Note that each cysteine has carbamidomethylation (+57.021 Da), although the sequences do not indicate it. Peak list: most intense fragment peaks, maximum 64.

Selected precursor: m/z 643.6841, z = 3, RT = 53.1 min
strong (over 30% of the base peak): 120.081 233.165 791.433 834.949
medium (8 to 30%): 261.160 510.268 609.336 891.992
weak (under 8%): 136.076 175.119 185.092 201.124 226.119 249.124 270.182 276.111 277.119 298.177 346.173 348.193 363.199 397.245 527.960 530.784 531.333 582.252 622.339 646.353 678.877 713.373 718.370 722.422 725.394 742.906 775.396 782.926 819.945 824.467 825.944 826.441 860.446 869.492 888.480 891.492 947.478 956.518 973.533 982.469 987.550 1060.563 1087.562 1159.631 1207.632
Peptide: FISPQLRMSFIVFSTR
Confidence: 0.99
Modifications: none
Elemental formula: C90H141N23O22S
Calculated mass: 1928.0342 Da
Protein's organism: Homo sapiens
Peak identities:
m/z 175.119: y1
m/z 363.199: y3
m/z 510.268: y4
m/z 609.336: y5
m/z 722.422: y6
m/z 869.492: y7
m/z 956.518: y8
m/z 1087.562: y9
m/z 622.339: y10(2+)
m/z 678.877: y11(2+)
m/z 742.906: y12(2+)
m/z 791.433: y13(2+)
m/z 527.960: y13(3+)
m/z 834.949: y14(2+)
m/z 891.492: y15(2+)
m/z 261.160: b2
m/z 348.193: b3
m/z 973.533: b8
m/z 1060.563: b9
m/z 530.784: b9(2+)
m/z 1207.632: b10
m/z 346.173: y3-NH3
m/z 782.926: y13-NH3(2+)
m/z 825.944: y14-H2O(2+)
m/z 826.441: y14-NH3(2+)
m/z 233.165: a2
m/z 185.092: internal SP
m/z 201.124: internal IS
m/z 226.119: internal PQ
m/z 298.177: internal ISP
m/z 713.373: internal PQLRMS
m/z 120.081: Imm-F
m/z 891.992: y15(2+) 13C

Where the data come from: Sample source (organism): Homo sapiens. Enzymatic digestion was performed using trypsin. The method of fragmentation was HCD.